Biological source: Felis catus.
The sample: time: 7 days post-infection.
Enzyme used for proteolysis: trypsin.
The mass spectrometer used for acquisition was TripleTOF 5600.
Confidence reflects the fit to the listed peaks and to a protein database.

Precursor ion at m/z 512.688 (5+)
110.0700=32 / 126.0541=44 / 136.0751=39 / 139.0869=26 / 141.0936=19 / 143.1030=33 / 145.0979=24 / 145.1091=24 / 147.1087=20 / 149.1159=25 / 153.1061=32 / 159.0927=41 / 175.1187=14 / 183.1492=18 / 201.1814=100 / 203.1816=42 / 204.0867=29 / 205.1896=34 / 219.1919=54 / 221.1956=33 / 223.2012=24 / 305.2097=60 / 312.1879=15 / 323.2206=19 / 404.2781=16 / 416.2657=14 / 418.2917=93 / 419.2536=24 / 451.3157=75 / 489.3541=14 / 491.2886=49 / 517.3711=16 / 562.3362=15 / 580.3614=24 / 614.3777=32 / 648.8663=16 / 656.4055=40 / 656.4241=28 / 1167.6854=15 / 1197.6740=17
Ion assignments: 451.32 -> y1; 491.29 -> b3^2; 136.08 -> Y immonium; 614.38 -> y2; 1197.67 -> b5-H2O
Proposed peptides:
1. (itraq8)-K(itraq8)EDFSSMSAQLLYK(itraq8) - possible
Precursor neutral mass: 2558.404 Da